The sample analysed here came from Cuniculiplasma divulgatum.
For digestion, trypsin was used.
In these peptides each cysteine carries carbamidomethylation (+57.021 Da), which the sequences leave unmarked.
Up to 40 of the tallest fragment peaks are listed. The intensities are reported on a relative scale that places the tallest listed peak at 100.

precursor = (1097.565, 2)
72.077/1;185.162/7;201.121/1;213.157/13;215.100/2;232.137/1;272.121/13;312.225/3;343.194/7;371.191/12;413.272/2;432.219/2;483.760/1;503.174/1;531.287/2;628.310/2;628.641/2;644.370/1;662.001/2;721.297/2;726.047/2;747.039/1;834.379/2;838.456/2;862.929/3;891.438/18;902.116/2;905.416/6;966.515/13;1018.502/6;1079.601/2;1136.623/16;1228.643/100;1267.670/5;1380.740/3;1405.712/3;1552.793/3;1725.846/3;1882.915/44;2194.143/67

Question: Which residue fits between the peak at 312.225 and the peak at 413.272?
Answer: Between the peaks lies a gap of 101.047, matching threonine (T), for which the residue mass is 101.048.

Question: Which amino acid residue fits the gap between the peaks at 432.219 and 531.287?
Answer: The peaks are 99.068 apart, matching valine (V) with residue mass 99.068.

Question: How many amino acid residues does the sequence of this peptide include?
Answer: Its length is 23 residues.

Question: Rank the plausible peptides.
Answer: VLVTGGDGDLMGIGAGHLVAEGR
Estimated probability: 99%

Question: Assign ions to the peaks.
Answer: a2 = 185.16; b2 = 213.16; y2 = 232.14; b3 = 312.23; b4 = 413.27; y4 = 432.22; y5 = 531.29; y6 = 644.37; y8 = 838.46; y18(2+) = 862.93; y19(2+) = 891.44; y10 = 966.52; y11 = 1079.60; y12 = 1136.62; b13 = 1228.64; y13 = 1267.67; y14 = 1380.74; y16 = 1552.79; y20 = 1882.92; parent = 2194.14

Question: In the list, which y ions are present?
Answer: y2, y4, y5, y6, y8, y10, y11, y12, y13, y14, y16, y18, y19 and y20.

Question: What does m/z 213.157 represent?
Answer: Ion b2 is the peak at m/z 213.157: the first 2 residues (VL), charge 1+.